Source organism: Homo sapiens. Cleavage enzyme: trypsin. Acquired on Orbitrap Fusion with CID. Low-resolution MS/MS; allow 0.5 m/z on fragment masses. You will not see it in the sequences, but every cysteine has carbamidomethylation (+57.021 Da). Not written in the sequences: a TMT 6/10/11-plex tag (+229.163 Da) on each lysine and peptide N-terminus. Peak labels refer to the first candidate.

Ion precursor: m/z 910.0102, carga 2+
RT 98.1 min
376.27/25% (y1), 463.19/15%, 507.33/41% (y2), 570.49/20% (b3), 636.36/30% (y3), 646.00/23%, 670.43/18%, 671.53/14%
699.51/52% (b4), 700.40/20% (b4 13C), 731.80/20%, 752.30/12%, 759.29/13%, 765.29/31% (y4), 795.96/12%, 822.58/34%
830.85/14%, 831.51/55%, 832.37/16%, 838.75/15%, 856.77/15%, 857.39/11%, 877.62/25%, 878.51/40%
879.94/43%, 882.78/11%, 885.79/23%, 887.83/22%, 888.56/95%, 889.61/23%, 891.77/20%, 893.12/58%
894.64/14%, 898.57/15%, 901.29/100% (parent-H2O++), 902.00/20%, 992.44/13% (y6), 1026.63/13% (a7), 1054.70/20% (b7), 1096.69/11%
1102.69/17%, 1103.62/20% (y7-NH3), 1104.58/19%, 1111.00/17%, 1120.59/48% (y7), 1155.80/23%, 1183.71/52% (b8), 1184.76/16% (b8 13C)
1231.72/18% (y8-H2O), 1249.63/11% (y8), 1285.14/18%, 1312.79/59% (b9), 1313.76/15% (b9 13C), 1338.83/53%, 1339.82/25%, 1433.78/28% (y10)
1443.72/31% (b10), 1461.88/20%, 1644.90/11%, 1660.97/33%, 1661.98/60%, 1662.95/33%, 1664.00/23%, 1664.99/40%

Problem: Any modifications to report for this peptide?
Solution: No, none to report.

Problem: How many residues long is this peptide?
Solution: 11 residues in total.

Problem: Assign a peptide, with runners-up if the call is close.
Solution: RALEQQVEEMK
Posterior probability: 99%